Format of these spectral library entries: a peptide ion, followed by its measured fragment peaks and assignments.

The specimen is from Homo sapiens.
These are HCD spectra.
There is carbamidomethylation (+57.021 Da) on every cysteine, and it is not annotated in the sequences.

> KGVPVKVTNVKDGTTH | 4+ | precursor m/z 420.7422
110.0712,182 imm. H
120.0807,56
129.1021,999
136.0756,42
147.0764,39
156.0765,409 y1
169.0969,64 b2-NH3
169.1333,75 int VP-CO
197.1286,45 int VP
216.0974,63 int TN
228.1709,45 int VK
244.1294,45 int KD
257.1248,70 y2
268.1655,150 b3-NH3
285.1913,138 b3
325.2226,60 int PVK
365.2184,77 b4-NH3
382.2454,86 b4
412.2318,42
415.1931,109 y4
416.4840,164 precursor-NH3(4+)
416.7352,127 precursor-NH3(4+)+i
436.2153,55 y8(2+)
453.7755,49 b9-NH3(2+)
464.2878,52 b5-NH3
465.9243,212 y13(3+)
481.3127,92 b5
485.2486,51
485.7429,87
486.7392,201 y9(2+)
499.2427,93
499.7415,103
530.2197,276 y5
536.2744,118 y10(2+)
600.3209,158 y11(2+)
658.3146,109 y6
698.3832,65 y13(2+)
726.3893,42
738.4485,46
972.4670,63 y9
Probability: 0.99

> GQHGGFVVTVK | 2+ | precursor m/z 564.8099
110.0714,749 imm. H
120.0810,98 imm. F
129.0659,107
129.1022,388 y1-H2O
130.0862,459 y1-NH3
147.1125,626 y1
169.0604,280 b2-NH3
186.0869,175 b2
195.0874,199 int HG
199.1801,108
246.1804,395 y2
288.1082,354
305.1353,699 b3-H2O
323.1450,183 b3
347.2278,390 y3
361.1858,154 int GGFV
444.2248,154
446.2967,253 y4
460.2530,123
472.2705,999 y9(2+)
484.2711,98
498.2454,237
543.2902,243
547.2934,142
547.7942,146
584.2570,145 b6
597.3123,220
642.3606,134
680.3513,219
683.3225,284 b7
698.3610,113
749.4547,241 y7
766.3638,152
779.4235,117
782.3948,98 b8
797.4315,113
806.4761,795 y8
865.4302,239 b9-H2O
883.4346,139 b9
943.5354,272 y9
Probability: 0.99